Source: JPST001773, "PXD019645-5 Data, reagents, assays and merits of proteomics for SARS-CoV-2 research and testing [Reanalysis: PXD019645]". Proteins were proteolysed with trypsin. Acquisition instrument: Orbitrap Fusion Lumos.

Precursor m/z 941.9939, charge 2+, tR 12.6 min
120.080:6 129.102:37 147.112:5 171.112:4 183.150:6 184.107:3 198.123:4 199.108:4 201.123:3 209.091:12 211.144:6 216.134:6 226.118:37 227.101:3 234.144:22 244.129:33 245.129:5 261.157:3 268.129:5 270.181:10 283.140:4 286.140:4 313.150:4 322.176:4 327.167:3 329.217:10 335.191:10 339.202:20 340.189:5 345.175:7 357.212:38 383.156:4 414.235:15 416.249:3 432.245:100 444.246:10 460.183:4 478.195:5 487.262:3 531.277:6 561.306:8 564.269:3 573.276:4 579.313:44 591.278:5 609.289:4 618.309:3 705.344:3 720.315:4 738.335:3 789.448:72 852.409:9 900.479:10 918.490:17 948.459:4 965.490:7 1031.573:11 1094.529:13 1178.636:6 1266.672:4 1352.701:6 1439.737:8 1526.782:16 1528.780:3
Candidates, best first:
* DKISSSSFIEPIFPTSK, probability 0.99
PTMs: none
Intensity explained: 87%
Cleavages seen: 14 of 16
Neutral mass: 1881.973 Da
Stretches of unproven order: D1-K2, P11-I12
Explained peaks: [(120.080, "F immonium"), (129.102, "y1-H2O"), (147.112, "y1"), (171.112, "int. PT-CO"), (183.150, "int. PI-CO"), (199.108, "int. PT"), (201.123, "int. IS"), (211.144, "int. PI"), (216.134, "a2"), (226.118, "b2-H2O"), (227.101, "b2-NH3"), (234.144, "y2"), (244.129, "b2"), (245.129, "int. FP"), (261.157, "int. FI"), (268.129, "int. PTS-H2O"), (286.140, "int. PTS"), (329.217, "a3"), (335.191, "y3"), (339.202, "b3-H2O"), (340.189, "b3-NH3"), (357.212, "b3"), (414.235, "y4-H2O"), (416.249, "a4"), (432.245, "y4"), (444.246, "b4"), (531.277, "b5"), (561.306, "y5-H2O"), (579.313, "y5"), (618.309, "b6"), (705.344, "b7"), (789.448, "y7"), (852.409, "b8"), (900.479, "y8-H2O"), (918.490, "y8"), (948.459, "b9-NH3"), (965.490, "b9"), (1031.573, "y9"), (1094.529, "b10"), (1178.636, "y10"), (1352.701, "y12"), (1439.737, "y13"), (1526.782, "y14")]